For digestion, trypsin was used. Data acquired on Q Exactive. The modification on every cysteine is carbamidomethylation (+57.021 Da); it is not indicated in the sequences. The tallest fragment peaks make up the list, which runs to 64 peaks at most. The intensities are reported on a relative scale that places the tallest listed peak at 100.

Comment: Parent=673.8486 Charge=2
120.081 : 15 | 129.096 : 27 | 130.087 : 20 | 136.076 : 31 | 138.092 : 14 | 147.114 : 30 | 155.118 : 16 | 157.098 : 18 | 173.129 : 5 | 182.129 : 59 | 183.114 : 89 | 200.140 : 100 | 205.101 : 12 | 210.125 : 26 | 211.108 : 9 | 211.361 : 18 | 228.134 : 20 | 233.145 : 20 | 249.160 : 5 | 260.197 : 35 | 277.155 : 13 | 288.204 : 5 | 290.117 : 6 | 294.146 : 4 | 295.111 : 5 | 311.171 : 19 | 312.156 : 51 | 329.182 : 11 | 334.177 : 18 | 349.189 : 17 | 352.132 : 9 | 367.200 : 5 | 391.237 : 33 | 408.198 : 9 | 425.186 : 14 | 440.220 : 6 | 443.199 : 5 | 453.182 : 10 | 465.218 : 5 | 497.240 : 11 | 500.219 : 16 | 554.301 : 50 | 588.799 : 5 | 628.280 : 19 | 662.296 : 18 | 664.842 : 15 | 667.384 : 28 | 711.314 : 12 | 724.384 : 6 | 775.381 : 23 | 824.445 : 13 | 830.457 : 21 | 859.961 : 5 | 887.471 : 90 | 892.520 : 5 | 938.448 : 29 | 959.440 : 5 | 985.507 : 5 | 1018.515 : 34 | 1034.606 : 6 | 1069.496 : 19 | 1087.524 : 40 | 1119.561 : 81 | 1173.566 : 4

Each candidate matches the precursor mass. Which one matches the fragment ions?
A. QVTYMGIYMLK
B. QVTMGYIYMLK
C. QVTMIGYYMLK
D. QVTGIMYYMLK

Option B.

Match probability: 99%
Annotated peaks: 130.087 (y1-NH3) | 136.076 (immonium Y) | 147.114 (y1) | 200.140 (a2) | 210.125 (b2-H2O) | 211.108 (b2-NH3) | 228.134 (b2) | 249.160 (internal YI-CO) | 260.197 (y2) | 277.155 (internal YI) | 290.117 (internal TMG) | 295.111 (internal YM) | 311.171 (b3-H2O) | 312.156 (b3-NH3) | 329.182 (b3) | 334.177 (internal GYI) | 352.132 (internal MGY) | 391.237 (y3) | 408.198 (internal IYM) | 440.220 (internal YIY) | 443.199 (b4-NH3) | 453.182 (internal TMGY) | 465.218 (internal MGYI) | 497.240 (internal GYIY) | 500.219 (b5-NH3) | 554.301 (y4) | 662.296 (b6-H2O) | 664.842 (precursor-H2O++) | 667.384 (y5) | 775.381 (b7-H2O) | 830.457 (y6) | 887.471 (y7) | 938.448 (b8-H2O) | 1018.515 (y8) | 1069.496 (b9-H2O) | 1119.561 (y9)